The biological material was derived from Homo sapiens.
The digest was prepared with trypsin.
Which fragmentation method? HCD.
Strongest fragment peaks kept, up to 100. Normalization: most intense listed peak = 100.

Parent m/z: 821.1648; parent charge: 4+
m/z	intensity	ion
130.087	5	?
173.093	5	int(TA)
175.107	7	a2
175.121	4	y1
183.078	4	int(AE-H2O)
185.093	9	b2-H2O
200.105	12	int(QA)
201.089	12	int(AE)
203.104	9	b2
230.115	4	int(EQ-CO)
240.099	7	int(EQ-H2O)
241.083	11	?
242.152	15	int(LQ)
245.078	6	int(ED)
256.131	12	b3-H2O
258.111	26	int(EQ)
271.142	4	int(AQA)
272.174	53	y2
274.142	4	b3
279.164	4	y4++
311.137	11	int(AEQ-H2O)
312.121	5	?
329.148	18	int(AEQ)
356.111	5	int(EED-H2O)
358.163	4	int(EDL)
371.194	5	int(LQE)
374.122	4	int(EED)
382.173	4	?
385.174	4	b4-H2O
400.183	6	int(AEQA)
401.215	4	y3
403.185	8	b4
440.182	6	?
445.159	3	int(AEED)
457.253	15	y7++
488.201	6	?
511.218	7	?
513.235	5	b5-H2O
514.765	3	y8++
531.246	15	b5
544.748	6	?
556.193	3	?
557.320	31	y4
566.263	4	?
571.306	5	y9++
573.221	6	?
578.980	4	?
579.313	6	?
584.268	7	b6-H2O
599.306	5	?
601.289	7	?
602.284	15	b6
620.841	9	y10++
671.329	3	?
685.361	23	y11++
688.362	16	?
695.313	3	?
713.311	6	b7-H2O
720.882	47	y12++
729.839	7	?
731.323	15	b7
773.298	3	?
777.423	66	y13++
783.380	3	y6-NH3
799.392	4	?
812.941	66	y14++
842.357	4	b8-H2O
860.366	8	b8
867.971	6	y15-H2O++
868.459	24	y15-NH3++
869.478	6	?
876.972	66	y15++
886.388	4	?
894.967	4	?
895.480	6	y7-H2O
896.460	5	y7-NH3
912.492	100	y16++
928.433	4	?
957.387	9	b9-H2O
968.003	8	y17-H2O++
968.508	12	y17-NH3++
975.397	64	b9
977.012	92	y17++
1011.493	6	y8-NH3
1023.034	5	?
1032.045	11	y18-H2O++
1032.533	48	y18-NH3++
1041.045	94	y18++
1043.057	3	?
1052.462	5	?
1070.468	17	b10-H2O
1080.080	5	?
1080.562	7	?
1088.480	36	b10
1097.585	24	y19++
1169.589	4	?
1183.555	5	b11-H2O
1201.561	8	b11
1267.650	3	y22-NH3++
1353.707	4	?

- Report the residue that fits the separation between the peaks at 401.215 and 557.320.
  The residue mass of arginine (R) is 156.101, which matches the gap of 156.105.

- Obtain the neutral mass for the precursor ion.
  Neutral mass: 3280.630 Da; formula: (m/z − 1.00728) × 4.

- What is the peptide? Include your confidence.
  TTAEQAEEDLLQEAQALAEVLDLQDREPR 99%

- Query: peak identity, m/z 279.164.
  The peak at m/z 279.164 is the ion y4++, which here means the last 4 residues (REPR), charge 2+.

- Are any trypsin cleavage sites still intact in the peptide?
  The peptide has 1, after R26.